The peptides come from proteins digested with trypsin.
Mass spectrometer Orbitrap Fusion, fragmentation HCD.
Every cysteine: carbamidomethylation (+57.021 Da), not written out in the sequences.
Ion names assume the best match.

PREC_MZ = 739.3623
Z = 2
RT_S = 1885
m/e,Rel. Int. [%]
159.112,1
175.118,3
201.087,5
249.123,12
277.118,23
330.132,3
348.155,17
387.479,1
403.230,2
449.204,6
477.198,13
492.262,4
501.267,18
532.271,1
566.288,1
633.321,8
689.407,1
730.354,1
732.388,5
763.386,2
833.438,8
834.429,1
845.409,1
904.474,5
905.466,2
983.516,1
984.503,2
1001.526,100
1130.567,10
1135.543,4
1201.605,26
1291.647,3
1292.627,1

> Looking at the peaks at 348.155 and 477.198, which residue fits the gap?
The gap is 129.043, which matches glutamate (E), residue mass 129.043.

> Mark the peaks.
175.118 is y1+ | 403.230 is y3+ | 532.271 is y4+ | 633.321 is y5+ | 732.388 is y6+ | 833.438 is y7+ | 904.474 is y8+ | 1001.526 is y9+ | 501.267 is y9++ | 1130.567 is y10+ | 1201.605 is y11+ | 277.118 is b2+ | 348.155 is b3+ | 477.198 is b4+ | 845.409 is b8+ | 983.516 is y9-H2O+ | 984.503 is y9-NH3+ | 492.262 is y9-H2O++ | 249.123 is a2+ | 449.204 is a4+ | 730.354 is prec-H2O++ | 201.087 is internal-Q(+0.98)A | 330.132 is internal-Q(+0.98)AE

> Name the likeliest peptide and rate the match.
FQ(+0.98)AEPATVTELDR
Estimated probability: 98%

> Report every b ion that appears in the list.
b2, b3, b4 and b8.

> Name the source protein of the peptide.
Small ribosomal subunit protein bS6 (rpsF, A0A0D8FV68), residues 75 to 87.